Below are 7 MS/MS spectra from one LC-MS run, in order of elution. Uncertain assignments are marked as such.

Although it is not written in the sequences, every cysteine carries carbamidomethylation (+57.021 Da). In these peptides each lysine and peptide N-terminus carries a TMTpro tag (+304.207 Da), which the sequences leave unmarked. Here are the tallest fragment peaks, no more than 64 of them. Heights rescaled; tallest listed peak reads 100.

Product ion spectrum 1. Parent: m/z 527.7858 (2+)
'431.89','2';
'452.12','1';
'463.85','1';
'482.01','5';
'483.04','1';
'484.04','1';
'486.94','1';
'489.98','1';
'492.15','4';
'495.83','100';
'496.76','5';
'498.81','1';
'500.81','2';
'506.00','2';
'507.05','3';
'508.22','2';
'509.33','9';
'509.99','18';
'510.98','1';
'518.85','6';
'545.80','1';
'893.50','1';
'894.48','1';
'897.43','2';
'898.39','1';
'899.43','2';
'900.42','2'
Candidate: SGNM[+15.9949]LGR (0.60)
Labelled peaks:
'431.89','2' [?];
'452.12','1' [?];
'463.85','1' [?];
'482.01','5' [?];
'483.04','1' [?];
'484.04','1' [?];
'486.94','1' [?];
'489.98','1' [?];
'492.15','4' [y4];
'495.83','100' [?];
'496.76','5' [?];
'498.81','1' [?];
'500.81','2' [?];
'506.00','2' [?];
'507.05','3' [?];
'508.22','2' [?];
'509.33','9' [?];
'509.99','18' [?];
'510.98','1' [?];
'518.85','6' [parent-18^2];
'545.80','1' [?];
'893.50','1' [?];
'894.48','1' [?];
'897.43','2' [?];
'898.39','1' [?];
'899.43','2' [?];
'900.42','2' [?]

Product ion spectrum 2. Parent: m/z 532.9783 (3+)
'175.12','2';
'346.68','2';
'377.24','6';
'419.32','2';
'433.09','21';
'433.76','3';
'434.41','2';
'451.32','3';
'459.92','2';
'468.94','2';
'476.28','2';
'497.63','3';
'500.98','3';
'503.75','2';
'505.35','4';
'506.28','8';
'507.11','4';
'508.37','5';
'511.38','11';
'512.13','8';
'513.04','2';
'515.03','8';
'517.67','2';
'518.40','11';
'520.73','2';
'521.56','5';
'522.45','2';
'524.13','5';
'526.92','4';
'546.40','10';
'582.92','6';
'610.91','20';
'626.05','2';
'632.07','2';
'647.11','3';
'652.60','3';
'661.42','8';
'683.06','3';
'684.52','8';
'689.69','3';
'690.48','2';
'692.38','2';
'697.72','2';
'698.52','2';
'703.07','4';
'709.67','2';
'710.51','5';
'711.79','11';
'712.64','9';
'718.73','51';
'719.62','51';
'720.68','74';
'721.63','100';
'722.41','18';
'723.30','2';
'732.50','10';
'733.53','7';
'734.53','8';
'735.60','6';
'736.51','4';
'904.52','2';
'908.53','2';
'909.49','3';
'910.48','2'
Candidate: NLEAKEER (0.90)
Precursor mass error: +0.2 ppm
Labelled peaks:
'175.12','2' [?];
'346.68','2' [?];
'377.24','6' [?];
'419.32','2' [b1];
'433.09','21' [y3];
'433.76','3' [?];
'434.41','2' [?];
'451.32','3' [?];
'459.92','2' [?];
'468.94','2' [?];
'476.28','2' [?];
'497.63','3' [?];
'500.98','3' [?];
'503.75','2' [?];
'505.35','4' [?];
'506.28','8' [?];
'507.11','4' [?];
'508.37','5' [?];
'511.38','11' [?];
'512.13','8' [?];
'513.04','2' [?];
'515.03','8' [?];
'517.67','2' [?];
'518.40','11' [?];
'520.73','2' [?];
'521.56','5' [?];
'522.45','2' [?];
'524.13','5' [?];
'526.92','4' [?];
'546.40','10' [?];
'582.92','6' [b5^2];
'610.91','20' [?];
'626.05','2' [?];
'632.07','2' [?];
'647.11','3' [?];
'652.60','3' [?];
'661.42','8' [b3];
'683.06','3' [?];
'684.52','8' [?];
'689.69','3' [?];
'690.48','2' [?];
'692.38','2' [?];
'697.72','2' [?];
'698.52','2' [?];
'703.07','4' [?];
'709.67','2' [?];
'710.51','5' [?];
'711.79','11' [b7^2];
'712.64','9' [?];
'718.73','51' [?];
'719.62','51' [?];
'720.68','74' [?];
'721.63','100' [?];
'722.41','18' [?];
'723.30','2' [?];
'732.50','10' [b4];
'733.53','7' [?];
'734.53','8' [?];
'735.60','6' [?];
'736.51','4' [?];
'904.52','2' [?];
'908.53','2' [?];
'909.49','3' [?];
'910.48','2' [?]

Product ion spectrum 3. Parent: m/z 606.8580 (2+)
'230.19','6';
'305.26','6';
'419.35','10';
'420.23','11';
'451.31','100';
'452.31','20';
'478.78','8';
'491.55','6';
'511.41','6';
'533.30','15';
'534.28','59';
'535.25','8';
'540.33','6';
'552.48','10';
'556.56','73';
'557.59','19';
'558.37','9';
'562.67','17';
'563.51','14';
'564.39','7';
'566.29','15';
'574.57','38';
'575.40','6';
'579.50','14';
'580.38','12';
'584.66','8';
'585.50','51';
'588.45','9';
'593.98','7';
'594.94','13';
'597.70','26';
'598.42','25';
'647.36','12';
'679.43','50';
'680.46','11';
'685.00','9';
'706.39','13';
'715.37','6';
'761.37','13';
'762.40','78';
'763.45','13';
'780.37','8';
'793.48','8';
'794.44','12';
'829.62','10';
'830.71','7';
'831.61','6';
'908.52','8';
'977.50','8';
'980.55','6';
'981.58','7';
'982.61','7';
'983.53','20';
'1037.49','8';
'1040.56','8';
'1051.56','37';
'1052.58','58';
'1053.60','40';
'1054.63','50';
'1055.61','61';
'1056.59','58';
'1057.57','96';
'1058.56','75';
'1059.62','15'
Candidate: M[+15.9949]NLVIFR (0.10); M[+15.9949]NLVLFR (0.10)
These differ only by I and L, which have the same mass.
Labelled peaks for the leading candidate:
'230.19','6' [?];
'305.26','6' [y2-17];
'419.35','10' [?];
'420.23','11' [?];
'451.31','100' [?];
'452.31','20' [?];
'478.78','8' [?];
'491.55','6' [?];
'511.41','6' [?];
'533.30','15' [?];
'534.28','59' [y4];
'535.25','8' [y4 iso1];
'540.33','6' [?];
'552.48','10' [?];
'556.56','73' [?];
'557.59','19' [?];
'558.37','9' [?];
'562.67','17' [?];
'563.51','14' [?];
'564.39','7' [?];
'566.29','15' [b2];
'574.57','38' [?];
'575.40','6' [?];
'579.50','14' [?];
'580.38','12' [?];
'584.66','8' [?];
'585.50','51' [?];
'588.45','9' [?];
'593.98','7' [?];
'594.94','13' [?];
'597.70','26' [parent-18^2];
'598.42','25' [?];
'647.36','12' [y5];
'679.43','50' [b3];
'680.46','11' [b3 iso1];
'685.00','9' [?];
'706.39','13' [?];
'715.37','6' [?];
'761.37','13' [y6 or b4-17];
'762.40','78' [?];
'763.45','13' [?];
'780.37','8' [?];
'793.48','8' [?];
'794.44','12' [?];
'829.62','10' [?];
'830.71','7' [?];
'831.61','6' [?];
'908.52','8' [?];
'977.50','8' [?];
'980.55','6' [?];
'981.58','7' [?];
'982.61','7' [?];
'983.53','20' [?];
'1037.49','8' [?];
'1040.56','8' [?];
'1051.56','37' [?];
'1052.58','58' [?];
'1053.60','40' [?];
'1054.63','50' [?];
'1055.61','61' [?];
'1056.59','58' [?];
'1057.57','96' [?];
'1058.56','75' [?];
'1059.62','15' [?]

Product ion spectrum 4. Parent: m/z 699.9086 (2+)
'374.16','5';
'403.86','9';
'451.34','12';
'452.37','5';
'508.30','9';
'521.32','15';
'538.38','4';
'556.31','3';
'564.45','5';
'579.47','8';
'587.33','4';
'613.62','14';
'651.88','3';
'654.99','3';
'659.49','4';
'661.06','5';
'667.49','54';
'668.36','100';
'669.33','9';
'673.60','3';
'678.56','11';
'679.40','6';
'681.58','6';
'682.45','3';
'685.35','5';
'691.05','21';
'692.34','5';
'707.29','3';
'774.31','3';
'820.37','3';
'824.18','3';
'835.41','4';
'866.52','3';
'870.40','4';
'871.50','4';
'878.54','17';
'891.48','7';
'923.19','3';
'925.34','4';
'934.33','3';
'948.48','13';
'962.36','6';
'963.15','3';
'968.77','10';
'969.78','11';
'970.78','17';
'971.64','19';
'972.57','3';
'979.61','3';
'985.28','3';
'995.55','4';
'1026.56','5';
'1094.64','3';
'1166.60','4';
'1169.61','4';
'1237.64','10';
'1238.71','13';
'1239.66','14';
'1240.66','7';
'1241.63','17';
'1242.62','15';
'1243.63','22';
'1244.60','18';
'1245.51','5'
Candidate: VSAEEAGK (0.50)
Labelled peaks:
'374.16','5' [?];
'403.86','9' [?];
'451.34','12' [y1];
'452.37','5' [y1 iso1];
'508.30','9' [y2];
'521.32','15' [?];
'538.38','4' [?];
'556.31','3' [?];
'564.45','5' [?];
'579.47','8' [y3];
'587.33','4' [?];
'613.62','14' [?];
'651.88','3' [?];
'654.99','3' [?];
'659.49','4' [?];
'661.06','5' [?];
'667.49','54' [?];
'668.36','100' [?];
'669.33','9' [?];
'673.60','3' [?];
'678.56','11' [?];
'679.40','6' [?];
'681.58','6' [?];
'682.45','3' [?];
'685.35','5' [?];
'691.05','21' [parent-18^2];
'692.34','5' [?];
'707.29','3' [?];
'774.31','3' [?];
'820.37','3' [?];
'824.18','3' [?];
'835.41','4' [?];
'866.52','3' [?];
'870.40','4' [?];
'871.50','4' [?];
'878.54','17' [?];
'891.48','7' [?];
'923.19','3' [?];
'925.34','4' [?];
'934.33','3' [?];
'948.48','13' [b7];
'962.36','6' [?];
'963.15','3' [?];
'968.77','10' [?];
'969.78','11' [?];
'970.78','17' [?];
'971.64','19' [?];
'972.57','3' [?];
'979.61','3' [?];
'985.28','3' [?];
'995.55','4' [y7];
'1026.56','5' [?];
'1094.64','3' [?];
'1166.60','4' [?];
'1169.61','4' [?];
'1237.64','10' [?];
'1238.71','13' [?];
'1239.66','14' [?];
'1240.66','7' [?];
'1241.63','17' [?];
'1242.62','15' [?];
'1243.63','22' [?];
'1244.60','18' [?];
'1245.51','5' [?]

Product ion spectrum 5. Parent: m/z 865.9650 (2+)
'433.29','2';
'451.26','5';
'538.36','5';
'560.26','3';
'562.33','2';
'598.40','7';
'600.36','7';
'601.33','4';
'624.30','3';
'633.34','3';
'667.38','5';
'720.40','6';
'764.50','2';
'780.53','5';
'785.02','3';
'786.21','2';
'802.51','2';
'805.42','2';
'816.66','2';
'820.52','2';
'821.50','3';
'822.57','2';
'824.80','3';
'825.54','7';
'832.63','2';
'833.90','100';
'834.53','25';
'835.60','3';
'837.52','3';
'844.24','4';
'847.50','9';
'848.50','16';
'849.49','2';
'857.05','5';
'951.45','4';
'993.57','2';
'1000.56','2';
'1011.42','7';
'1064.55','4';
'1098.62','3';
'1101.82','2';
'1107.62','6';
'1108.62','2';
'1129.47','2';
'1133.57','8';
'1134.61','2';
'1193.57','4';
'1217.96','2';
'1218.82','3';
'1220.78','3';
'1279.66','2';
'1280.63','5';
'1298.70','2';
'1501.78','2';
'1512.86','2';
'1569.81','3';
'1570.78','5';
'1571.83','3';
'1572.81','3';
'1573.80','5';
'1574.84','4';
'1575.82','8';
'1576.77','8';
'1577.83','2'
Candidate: M[+15.9949]GDNNVIESK (0.85)
Precursor mass error: -0.7 ppm
Labelled peaks:
'433.29','2' [y1-18];
'451.26','5' [y1];
'538.36','5' [y2];
'560.26','3' [?];
'562.33','2' [?];
'598.40','7' [?];
'600.36','7' [?];
'601.33','4' [?];
'624.30','3' [b3];
'633.34','3' [?];
'667.38','5' [y3];
'720.40','6' [b4-18];
'764.50','2' [?];
'780.53','5' [y4];
'785.02','3' [?];
'786.21','2' [?];
'802.51','2' [?];
'805.42','2' [?];
'816.66','2' [?];
'820.52','2' [?];
'821.50','3' [?];
'822.57','2' [?];
'824.80','3' [?];
'825.54','7' [?];
'832.63','2' [?];
'833.90','100' [?];
'834.53','25' [b5-18];
'835.60','3' [b5-18 iso1];
'837.52','3' [?];
'844.24','4' [?];
'847.50','9' [?];
'848.50','16' [?];
'849.49','2' [?];
'857.05','5' [parent-18^2];
'951.45','4' [b6];
'993.57','2' [y6];
'1000.56','2' [?];
'1011.42','7' [?];
'1064.55','4' [b7];
'1098.62','3' [?];
'1101.82','2' [?];
'1107.62','6' [y7];
'1108.62','2' [y7 iso1];
'1129.47','2' [?];
'1133.57','8' [?];
'1134.61','2' [?];
'1193.57','4' [b8];
'1217.96','2' [?];
'1218.82','3' [?];
'1220.78','3' [?];
'1279.66','2' [y9];
'1280.63','5' [b9];
'1298.70','2' [?];
'1501.78','2' [?];
'1512.86','2' [?];
'1569.81','3' [?];
'1570.78','5' [?];
'1571.83','3' [?];
'1572.81','3' [?];
'1573.80','5' [?];
'1574.84','4' [?];
'1575.82','8' [?];
'1576.77','8' [?];
'1577.83','2' [?]

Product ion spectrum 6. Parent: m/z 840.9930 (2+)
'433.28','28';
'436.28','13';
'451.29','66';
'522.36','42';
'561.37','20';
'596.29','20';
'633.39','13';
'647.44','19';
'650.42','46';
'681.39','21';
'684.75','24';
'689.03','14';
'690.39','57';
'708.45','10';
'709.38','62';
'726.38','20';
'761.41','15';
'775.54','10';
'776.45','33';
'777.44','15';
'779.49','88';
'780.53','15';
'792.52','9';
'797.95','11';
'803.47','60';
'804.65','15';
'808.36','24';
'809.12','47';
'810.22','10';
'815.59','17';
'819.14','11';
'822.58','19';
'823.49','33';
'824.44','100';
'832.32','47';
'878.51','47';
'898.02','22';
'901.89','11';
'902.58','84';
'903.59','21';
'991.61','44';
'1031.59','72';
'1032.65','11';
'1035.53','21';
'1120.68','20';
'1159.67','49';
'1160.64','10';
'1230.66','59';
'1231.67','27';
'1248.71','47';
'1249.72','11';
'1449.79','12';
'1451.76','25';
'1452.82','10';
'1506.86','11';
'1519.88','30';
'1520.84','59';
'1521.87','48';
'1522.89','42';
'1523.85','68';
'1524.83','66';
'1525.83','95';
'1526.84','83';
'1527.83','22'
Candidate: QQELVEQAK (0.99)
Precursor mass error: +0.7 ppm
Labelled peaks:
'433.28','28' [b1];
'436.28','13' [?];
'451.29','66' [y1];
'522.36','42' [y2];
'561.37','20' [b2];
'596.29','20' [?];
'633.39','13' [y3-17];
'647.44','19' [?];
'650.42','46' [y3];
'681.39','21' [?];
'684.75','24' [?];
'689.03','14' [?];
'690.39','57' [b3];
'708.45','10' [?];
'709.38','62' [?];
'726.38','20' [?];
'761.41','15' [y4-18];
'775.54','10' [?];
'776.45','33' [?];
'777.44','15' [?];
'779.49','88' [y4];
'780.53','15' [y4 iso1];
'792.52','9' [?];
'797.95','11' [?];
'803.47','60' [b4];
'804.65','15' [b4 iso1];
'808.36','24' [?];
'809.12','47' [?];
'810.22','10' [?];
'815.59','17' [?];
'819.14','11' [?];
'822.58','19' [?];
'823.49','33' [?];
'824.44','100' [?];
'832.32','47' [parent-18^2];
'878.51','47' [y5];
'898.02','22' [?];
'901.89','11' [?];
'902.58','84' [b5];
'903.59','21' [b5 iso1];
'991.61','44' [y6];
'1031.59','72' [b6];
'1032.65','11' [b6 iso1];
'1035.53','21' [?];
'1120.68','20' [y7];
'1159.67','49' [b7];
'1160.64','10' [b7 iso1];
'1230.66','59' [b8];
'1231.67','27' [?];
'1248.71','47' [y8];
'1249.72','11' [y8 iso1];
'1449.79','12' [?];
'1451.76','25' [?];
'1452.82','10' [?];
'1506.86','11' [?];
'1519.88','30' [?];
'1520.84','59' [?];
'1521.87','48' [?];
'1522.89','42' [?];
'1523.85','68' [?];
'1524.83','66' [?];
'1525.83','95' [?];
'1526.84','83' [?];
'1527.83','22' [?]

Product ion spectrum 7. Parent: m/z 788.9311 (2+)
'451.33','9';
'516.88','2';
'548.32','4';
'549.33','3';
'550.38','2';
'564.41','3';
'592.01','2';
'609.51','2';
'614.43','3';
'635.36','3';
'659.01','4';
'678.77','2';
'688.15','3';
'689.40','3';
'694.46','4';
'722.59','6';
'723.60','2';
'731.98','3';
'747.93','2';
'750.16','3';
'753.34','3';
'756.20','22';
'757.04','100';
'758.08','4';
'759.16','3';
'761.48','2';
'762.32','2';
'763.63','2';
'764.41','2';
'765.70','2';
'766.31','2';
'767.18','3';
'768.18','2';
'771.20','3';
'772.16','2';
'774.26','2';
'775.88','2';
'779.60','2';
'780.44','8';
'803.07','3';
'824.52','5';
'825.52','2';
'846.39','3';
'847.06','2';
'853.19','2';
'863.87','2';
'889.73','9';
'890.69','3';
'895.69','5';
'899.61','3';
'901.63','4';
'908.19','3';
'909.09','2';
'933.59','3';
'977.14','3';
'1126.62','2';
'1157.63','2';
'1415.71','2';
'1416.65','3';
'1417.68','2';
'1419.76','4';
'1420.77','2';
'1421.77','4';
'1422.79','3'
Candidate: DEGM[+15.9949]PIYK (0.90)
Precursor mass error: +0.8 ppm
Labelled peaks:
'451.33','9' [y1];
'516.88','2' [?];
'548.32','4' [?];
'549.33','3' [?];
'550.38','2' [?];
'564.41','3' [?];
'592.01','2' [?];
'609.51','2' [?];
'614.43','3' [y2];
'635.36','3' [?];
'659.01','4' [?];
'678.77','2' [?];
'688.15','3' [?];
'689.40','3' [?];
'694.46','4' [?];
'722.59','6' [?];
'723.60','2' [?];
'731.98','3' [?];
'747.93','2' [?];
'750.16','3' [?];
'753.34','3' [b4];
'756.20','22' [?];
'757.04','100' [?];
'758.08','4' [?];
'759.16','3' [?];
'761.48','2' [?];
'762.32','2' [?];
'763.63','2' [?];
'764.41','2' [?];
'765.70','2' [?];
'766.31','2' [?];
'767.18','3' [?];
'768.18','2' [?];
'771.20','3' [?];
'772.16','2' [?];
'774.26','2' [?];
'775.88','2' [?];
'779.60','2' [?];
'780.44','8' [?];
'803.07','3' [?];
'824.52','5' [y4];
'825.52','2' [y4 iso1];
'846.39','3' [?];
'847.06','2' [?];
'853.19','2' [?];
'863.87','2' [?];
'889.73','9' [?];
'890.69','3' [?];
'895.69','5' [?];
'899.61','3' [?];
'901.63','4' [?];
'908.19','3' [?];
'909.09','2' [?];
'933.59','3' [?];
'977.14','3' [?];
'1126.62','2' [b7];
'1157.63','2' [?];
'1415.71','2' [?];
'1416.65','3' [?];
'1417.68','2' [?];
'1419.76','4' [?];
'1420.77','2' [?];
'1421.77','4' [?];
'1422.79','3' [?]

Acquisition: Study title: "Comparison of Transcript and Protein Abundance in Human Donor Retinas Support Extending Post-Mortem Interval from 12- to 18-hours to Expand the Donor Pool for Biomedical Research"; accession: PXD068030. The sample analysed here came from Homo sapiens. Recorded for this sample: material: retina (macular punch inferior to fovea); mixed in multiplex: post-mortem interval 12 h and 18 h, 7 donors; fraction: high pH fraction 21% acetonitrile. The proteins underwent trypsin digestion. Acquired on Orbitrap Eclipse with CID. Expect fragment mass errors of up to 0.5 m/z.